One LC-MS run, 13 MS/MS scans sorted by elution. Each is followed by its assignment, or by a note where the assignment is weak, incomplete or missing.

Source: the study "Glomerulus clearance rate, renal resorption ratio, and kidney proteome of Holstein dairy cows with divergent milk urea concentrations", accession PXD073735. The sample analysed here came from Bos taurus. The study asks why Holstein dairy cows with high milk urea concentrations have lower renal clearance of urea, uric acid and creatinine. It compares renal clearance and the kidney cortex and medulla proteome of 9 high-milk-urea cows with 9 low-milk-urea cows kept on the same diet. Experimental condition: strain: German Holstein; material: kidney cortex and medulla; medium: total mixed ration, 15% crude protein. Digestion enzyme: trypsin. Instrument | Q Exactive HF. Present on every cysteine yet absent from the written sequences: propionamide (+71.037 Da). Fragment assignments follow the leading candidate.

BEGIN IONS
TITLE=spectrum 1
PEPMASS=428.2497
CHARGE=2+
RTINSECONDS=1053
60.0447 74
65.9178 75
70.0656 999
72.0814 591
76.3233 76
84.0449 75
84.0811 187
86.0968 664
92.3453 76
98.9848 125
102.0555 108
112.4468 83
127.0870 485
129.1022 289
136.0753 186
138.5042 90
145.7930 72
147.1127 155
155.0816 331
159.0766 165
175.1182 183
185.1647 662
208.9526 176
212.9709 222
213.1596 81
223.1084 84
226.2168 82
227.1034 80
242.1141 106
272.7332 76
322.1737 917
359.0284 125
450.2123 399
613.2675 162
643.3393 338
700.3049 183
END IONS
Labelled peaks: no ion series assigned
Peptide: no confident match
Precursor neutral mass: 854.485 Da

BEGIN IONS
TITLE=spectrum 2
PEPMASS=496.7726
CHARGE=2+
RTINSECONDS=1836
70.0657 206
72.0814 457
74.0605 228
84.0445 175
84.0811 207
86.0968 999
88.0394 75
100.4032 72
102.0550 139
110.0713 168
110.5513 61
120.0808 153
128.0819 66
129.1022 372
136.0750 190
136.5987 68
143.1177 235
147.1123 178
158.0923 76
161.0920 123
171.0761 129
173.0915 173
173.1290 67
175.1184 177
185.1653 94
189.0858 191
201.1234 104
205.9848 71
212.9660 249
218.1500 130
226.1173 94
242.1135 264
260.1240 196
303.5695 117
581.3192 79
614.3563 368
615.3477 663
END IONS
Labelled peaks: no ion series assigned
Peptide: unknown
Precursor neutral mass: 991.531 Da

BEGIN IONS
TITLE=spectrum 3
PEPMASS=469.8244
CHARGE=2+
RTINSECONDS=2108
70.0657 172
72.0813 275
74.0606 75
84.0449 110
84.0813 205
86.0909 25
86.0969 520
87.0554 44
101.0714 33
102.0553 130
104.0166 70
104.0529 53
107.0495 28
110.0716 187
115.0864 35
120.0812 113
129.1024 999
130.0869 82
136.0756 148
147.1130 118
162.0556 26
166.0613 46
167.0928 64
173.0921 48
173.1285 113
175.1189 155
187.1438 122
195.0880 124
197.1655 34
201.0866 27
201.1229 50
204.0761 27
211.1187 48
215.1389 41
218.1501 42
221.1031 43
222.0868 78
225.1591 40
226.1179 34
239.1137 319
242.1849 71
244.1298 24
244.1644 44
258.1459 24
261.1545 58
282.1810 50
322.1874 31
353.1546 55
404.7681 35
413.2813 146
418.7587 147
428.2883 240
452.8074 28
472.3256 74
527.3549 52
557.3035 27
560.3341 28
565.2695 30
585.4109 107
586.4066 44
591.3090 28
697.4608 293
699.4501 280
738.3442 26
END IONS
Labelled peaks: no ion series assigned
Peptide: no reliable match
Precursor neutral mass: 937.634 Da

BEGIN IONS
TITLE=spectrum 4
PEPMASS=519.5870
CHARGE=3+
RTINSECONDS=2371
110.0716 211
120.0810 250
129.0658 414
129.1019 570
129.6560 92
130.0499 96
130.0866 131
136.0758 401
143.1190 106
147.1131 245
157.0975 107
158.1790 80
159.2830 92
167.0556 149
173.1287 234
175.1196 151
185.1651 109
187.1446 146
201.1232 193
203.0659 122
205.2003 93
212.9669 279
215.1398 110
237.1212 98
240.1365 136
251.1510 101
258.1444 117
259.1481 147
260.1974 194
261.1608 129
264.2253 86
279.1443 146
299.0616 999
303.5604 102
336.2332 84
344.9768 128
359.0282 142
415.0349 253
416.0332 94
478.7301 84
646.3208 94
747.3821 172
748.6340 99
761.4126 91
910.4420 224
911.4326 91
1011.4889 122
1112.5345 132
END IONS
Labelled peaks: no ion series assigned
Peptide: unassigned
Precursor neutral mass: 1555.739 Da

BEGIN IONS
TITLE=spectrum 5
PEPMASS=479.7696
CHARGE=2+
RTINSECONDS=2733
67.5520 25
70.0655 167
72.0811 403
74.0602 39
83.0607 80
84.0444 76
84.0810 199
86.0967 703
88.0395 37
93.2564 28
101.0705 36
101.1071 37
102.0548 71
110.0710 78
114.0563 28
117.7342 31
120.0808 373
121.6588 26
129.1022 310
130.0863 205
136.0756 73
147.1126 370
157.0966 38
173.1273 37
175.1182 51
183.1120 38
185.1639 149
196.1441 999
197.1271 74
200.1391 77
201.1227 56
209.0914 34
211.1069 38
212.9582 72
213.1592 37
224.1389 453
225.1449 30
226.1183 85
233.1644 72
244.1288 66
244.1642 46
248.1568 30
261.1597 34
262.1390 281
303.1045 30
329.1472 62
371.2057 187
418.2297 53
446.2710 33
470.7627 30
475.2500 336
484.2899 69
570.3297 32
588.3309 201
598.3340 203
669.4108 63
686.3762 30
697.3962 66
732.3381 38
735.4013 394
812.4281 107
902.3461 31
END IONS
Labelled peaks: no ion series assigned
Peptide: no confident match
Precursor neutral mass: 957.525 Da

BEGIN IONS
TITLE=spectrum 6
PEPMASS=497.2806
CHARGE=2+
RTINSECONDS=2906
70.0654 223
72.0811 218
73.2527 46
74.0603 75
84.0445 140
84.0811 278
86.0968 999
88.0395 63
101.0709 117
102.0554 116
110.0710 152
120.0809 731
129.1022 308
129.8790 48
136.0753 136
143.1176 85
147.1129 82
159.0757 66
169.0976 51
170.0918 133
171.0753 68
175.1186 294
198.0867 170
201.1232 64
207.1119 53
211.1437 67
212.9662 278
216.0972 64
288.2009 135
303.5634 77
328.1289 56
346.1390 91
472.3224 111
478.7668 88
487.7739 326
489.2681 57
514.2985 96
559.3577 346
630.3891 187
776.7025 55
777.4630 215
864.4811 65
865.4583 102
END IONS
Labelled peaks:
y1+ +R 175.1186
y2+ +L 288.2009
y4+ +LA 472.3224
y5+ +S 559.3577
y6+ +A 630.3891
y7+ +F 777.4630
y8+ +S 864.4811
b2+ +QS 216.0972
b2-H2O+ 198.0867
b3-NH3+ 346.1390
a1+ 101.0709
precursor-H2O++ 487.7739
int(AS) 159.0757
int(SL) 201.1232
immonium Q-NH3 84.0445
immonium L/I 86.0968
immonium F 120.0809
Peptide: QSFASLALR as its M+1 isotope
Reliability: very likely
Next best: n/a
Elemental formula: C44H73N13O13
Explained intensity: 58%
Backbone bonds with an ion: 7 of 8
Precursor neutral mass: 992.547 Da (M+1 peak)

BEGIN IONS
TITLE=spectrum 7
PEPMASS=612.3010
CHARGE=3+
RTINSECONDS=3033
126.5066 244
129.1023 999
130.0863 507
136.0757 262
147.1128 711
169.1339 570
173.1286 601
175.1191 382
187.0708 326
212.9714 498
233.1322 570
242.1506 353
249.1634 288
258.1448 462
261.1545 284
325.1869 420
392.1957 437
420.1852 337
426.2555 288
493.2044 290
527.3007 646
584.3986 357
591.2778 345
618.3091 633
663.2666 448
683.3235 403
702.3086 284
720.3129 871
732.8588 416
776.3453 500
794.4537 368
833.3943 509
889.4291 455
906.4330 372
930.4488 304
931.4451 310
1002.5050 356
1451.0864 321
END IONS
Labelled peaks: no ion series assigned
Peptide: not identified
Precursor neutral mass: 1833.881 Da

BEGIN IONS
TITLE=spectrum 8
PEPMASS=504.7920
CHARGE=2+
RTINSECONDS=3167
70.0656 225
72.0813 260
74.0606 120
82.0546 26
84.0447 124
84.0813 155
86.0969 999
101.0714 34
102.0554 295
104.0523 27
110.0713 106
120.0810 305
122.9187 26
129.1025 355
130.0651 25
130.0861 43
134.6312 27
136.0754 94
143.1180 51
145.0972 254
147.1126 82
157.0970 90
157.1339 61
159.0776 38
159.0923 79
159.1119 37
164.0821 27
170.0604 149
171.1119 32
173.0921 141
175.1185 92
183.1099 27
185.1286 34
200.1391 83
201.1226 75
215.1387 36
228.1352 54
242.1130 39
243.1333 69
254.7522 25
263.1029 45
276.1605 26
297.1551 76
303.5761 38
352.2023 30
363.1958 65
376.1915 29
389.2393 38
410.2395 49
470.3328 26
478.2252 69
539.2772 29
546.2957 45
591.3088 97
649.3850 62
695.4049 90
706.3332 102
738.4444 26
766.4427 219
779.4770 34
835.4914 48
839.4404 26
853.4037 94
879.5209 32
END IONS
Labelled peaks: no ion series assigned
Peptide: unidentified
Precursor neutral mass: 1007.569 Da

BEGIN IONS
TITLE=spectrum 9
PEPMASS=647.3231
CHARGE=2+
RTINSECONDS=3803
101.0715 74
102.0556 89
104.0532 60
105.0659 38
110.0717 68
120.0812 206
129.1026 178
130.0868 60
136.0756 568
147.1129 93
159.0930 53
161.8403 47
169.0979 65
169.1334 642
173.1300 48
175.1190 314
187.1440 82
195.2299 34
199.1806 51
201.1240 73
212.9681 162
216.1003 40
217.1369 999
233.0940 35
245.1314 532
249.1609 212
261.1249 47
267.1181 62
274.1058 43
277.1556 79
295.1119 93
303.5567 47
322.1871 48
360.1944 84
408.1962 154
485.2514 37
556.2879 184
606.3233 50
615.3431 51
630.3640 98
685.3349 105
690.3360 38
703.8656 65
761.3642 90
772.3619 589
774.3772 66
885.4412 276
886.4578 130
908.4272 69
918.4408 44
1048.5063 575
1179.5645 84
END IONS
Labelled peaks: no ion series assigned
Peptide: no confident match
Precursor neutral mass: 1292.632 Da

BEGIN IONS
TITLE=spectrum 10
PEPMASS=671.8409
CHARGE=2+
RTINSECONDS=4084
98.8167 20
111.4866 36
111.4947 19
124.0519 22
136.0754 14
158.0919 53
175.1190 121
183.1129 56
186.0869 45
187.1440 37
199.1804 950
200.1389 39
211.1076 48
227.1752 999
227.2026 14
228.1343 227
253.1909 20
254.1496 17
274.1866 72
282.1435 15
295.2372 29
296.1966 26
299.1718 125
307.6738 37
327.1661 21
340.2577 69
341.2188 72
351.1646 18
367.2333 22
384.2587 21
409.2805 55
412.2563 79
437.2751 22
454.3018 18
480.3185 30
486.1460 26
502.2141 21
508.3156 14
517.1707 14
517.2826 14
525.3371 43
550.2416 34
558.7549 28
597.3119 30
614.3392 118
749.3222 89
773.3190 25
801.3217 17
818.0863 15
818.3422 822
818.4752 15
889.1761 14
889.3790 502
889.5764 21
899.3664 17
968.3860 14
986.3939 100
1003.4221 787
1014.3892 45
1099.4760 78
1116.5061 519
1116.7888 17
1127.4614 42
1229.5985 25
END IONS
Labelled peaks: no ion series assigned
Peptide: unidentified
Precursor neutral mass: 1341.667 Da

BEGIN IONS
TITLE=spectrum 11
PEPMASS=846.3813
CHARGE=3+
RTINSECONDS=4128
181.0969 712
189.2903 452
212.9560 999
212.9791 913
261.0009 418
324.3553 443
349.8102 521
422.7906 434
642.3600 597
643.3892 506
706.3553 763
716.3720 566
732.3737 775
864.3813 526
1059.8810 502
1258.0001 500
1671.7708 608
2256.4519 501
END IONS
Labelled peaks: no ion series assigned
Peptide: no peptide assigned
Precursor neutral mass: 2536.122 Da

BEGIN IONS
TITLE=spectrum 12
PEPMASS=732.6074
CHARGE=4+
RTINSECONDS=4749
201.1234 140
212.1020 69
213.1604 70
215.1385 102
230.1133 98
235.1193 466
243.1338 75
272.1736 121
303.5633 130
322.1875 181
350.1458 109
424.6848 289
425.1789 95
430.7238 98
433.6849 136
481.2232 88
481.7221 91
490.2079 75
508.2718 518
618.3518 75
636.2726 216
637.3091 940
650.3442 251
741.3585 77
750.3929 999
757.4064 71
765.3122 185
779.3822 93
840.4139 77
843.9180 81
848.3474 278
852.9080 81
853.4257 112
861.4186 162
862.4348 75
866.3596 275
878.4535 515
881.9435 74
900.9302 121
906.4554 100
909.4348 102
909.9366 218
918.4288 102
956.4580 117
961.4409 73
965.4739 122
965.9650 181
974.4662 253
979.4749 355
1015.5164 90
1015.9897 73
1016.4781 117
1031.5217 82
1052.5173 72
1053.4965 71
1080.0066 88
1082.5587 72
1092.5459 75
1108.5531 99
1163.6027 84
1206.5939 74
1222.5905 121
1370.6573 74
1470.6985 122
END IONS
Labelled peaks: no ion series assigned
Peptide: no reliable match
Precursor neutral mass: 2926.400 Da

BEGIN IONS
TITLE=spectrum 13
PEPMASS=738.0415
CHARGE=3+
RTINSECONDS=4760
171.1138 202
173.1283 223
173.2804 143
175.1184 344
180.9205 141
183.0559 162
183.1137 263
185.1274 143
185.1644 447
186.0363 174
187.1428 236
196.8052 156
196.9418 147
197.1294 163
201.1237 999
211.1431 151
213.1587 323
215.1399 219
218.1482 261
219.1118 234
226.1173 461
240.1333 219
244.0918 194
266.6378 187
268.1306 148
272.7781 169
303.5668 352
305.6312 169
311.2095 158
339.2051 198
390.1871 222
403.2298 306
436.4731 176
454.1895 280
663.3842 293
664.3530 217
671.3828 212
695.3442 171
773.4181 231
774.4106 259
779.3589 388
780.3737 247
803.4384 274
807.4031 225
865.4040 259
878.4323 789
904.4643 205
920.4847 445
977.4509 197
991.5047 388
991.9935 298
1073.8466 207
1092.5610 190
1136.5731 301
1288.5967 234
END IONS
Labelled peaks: no ion series assigned
Peptide: unknown
Precursor neutral mass: 2211.103 Da